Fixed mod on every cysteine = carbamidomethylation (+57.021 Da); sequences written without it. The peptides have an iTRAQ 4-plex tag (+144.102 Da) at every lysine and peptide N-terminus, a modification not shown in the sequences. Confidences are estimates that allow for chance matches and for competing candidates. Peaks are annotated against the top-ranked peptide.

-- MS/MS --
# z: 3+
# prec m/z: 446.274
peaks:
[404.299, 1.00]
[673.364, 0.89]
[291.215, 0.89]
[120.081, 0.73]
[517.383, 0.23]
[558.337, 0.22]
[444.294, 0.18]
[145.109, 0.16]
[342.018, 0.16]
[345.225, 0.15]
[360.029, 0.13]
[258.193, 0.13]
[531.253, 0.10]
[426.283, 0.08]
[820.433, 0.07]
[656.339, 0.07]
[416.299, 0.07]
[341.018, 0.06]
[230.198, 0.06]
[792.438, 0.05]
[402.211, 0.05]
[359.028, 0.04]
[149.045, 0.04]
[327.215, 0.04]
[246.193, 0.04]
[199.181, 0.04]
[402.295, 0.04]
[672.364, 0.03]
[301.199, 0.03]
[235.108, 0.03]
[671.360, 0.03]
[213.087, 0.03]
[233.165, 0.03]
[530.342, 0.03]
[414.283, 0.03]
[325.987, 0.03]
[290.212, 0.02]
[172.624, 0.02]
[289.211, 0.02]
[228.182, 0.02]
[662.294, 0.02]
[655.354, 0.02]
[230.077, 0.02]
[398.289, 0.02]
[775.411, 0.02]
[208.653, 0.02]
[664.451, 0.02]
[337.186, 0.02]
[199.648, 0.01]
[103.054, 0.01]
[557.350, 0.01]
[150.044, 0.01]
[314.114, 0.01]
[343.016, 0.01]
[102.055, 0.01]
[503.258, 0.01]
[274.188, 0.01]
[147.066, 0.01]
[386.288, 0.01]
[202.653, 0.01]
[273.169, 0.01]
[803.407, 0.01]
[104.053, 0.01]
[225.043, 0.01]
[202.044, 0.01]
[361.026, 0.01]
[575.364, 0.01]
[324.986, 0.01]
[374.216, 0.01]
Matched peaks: 291.215 y1, 404.299 y2, 202.653 y2^2, 517.383 y3, 664.451 y4, 258.193 b1, 345.225 b2, 444.294 b3, 558.337 b4, 673.364 b5, 820.433 b6, 274.188 y1-NH3, 386.288 y2-H2O, 327.215 b2-H2O, 426.283 b3-H2O, 655.354 b5-H2O, 656.339 b5-NH3, 803.407 b6-NH3, 230.198 a1, 416.299 a3, 530.342 a4, 792.438 a6, 230.077 internal ND, 120.081 F immonium, 145.109 tag ion
Peptide candidates:
1. ISVNDFIIK, probability 99%
Modified residues: only the fixed ones
Calculated monoisotopic mass: 1335.8006 Da
Share of listed intensity explained: 80%
Source protein: Dihydrolipoyllysine-residue acetyltransferase component of pyruvate dehydrogenase complex, mitochondrial (Dlat, Q8BMF4)
Precursor neutral mass: 1335.800 Da
Order not fixed by the main ion series: none

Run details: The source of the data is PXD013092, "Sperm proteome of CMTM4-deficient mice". Derived from Mus musculus. Sample conditions: material: sperm; itraq mix: Cmtm4 knockout and wild type. The protease here was trypsin. Instrument: Q Exactive.